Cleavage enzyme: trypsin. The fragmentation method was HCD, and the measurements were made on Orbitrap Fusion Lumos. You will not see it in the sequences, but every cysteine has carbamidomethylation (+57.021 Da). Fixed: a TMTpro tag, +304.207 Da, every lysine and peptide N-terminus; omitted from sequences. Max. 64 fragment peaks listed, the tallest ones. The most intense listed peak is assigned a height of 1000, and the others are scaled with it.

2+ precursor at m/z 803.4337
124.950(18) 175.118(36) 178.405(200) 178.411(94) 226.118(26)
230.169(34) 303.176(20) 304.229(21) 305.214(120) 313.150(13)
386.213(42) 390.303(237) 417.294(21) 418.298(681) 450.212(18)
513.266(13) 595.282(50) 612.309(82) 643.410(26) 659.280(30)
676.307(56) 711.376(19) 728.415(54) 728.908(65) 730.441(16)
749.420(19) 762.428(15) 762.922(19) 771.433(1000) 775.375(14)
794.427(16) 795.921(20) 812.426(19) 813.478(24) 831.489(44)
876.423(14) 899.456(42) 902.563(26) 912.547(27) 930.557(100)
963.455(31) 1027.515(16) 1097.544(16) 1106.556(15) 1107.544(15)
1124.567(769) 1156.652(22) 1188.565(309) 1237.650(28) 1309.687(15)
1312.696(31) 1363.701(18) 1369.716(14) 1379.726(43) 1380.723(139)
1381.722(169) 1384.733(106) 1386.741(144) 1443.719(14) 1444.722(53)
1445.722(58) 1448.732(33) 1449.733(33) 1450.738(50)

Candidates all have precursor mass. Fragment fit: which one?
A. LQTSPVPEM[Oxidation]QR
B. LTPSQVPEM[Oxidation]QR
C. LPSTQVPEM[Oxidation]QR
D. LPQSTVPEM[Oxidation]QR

LPQSTVPEM[Oxidation]QR, listed as D.

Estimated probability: 99%
Fragment ions: y1 = 175.118 | y2 = 303.176 | intact tag = 305.214 | int PQS = 313.150 | y3-CH4SO = 386.213 | a1 = 390.303 | b1 = 418.298 | y3 = 450.212 | int PQSTV = 513.266 | y5-CH4SO = 612.309 | b3 = 643.410 | y5-NH3 = 659.280 | y5 = 676.307 | y6-CH4SO = 711.376 | b4 = 730.441 | p-CH4SO++ = 771.433 | y6 = 775.375 | p-H2O++ = 794.427 | y7-CH4SO = 812.426 | b5-H2O = 813.478 | b5 = 831.489 | y7 = 876.423 | y8-CH4SO = 899.456 | a6 = 902.563 | b6-H2O = 912.547 | b6 = 930.557 | y8 = 963.455 | y9-CH4SO = 1027.515 | y10-CH4SO = 1124.567 | b8 = 1156.652 | y10 = 1188.565